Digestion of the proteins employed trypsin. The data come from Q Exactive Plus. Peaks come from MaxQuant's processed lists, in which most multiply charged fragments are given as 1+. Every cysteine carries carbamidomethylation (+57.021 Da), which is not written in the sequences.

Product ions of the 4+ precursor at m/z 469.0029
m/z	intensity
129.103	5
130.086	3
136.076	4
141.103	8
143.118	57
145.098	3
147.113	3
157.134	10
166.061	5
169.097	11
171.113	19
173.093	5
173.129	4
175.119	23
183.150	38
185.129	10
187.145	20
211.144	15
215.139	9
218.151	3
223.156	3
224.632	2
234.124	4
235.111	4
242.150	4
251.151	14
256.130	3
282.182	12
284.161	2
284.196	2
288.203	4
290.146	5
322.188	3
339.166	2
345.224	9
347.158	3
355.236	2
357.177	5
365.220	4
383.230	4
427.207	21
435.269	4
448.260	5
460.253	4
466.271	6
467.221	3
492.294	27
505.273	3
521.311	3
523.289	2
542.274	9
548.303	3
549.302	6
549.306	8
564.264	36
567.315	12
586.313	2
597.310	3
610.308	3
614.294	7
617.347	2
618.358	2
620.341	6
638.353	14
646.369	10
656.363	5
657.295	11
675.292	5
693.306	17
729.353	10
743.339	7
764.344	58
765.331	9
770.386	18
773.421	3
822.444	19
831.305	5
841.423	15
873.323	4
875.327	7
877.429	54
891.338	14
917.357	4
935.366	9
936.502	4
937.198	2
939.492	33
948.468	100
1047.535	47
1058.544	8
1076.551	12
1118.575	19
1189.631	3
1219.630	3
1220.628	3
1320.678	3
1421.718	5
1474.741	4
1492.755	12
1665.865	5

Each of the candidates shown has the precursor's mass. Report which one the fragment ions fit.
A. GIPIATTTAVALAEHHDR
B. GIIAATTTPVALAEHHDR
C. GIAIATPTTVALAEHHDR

It's A: GIPIATTTAVALAEHHDR.

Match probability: 0.99
Peak annotations: {"175.119": "y1", "290.146": "y2", "427.207": "y3", "564.264": "y4", "693.306": "y5", "347.158": "y5^2", "764.344": "y6", "877.429": "y7", "948.468": "y8", "1047.535": "y9", "1118.575": "y10", "1219.630": "y11", "610.308": "y11^2", "1320.678": "y12", "1421.718": "y13", "1492.755": "y14", "171.113": "b2", "675.292": "y5-H2O", "1474.741": "y14-H2O", "143.118": "a2", "145.098": "internal AT-CO", "157.134": "internal IA-CO", "173.093": "internal AT", "183.150": "internal IP-CO", "185.129": "internal IA", "211.144": "internal IP", "242.150": "internal AVA", "282.182": "internal PIA", "284.196": "internal VAL", "355.236": "internal AVAL", "383.230": "internal PIAT", "1220.628": "y11 M+1"}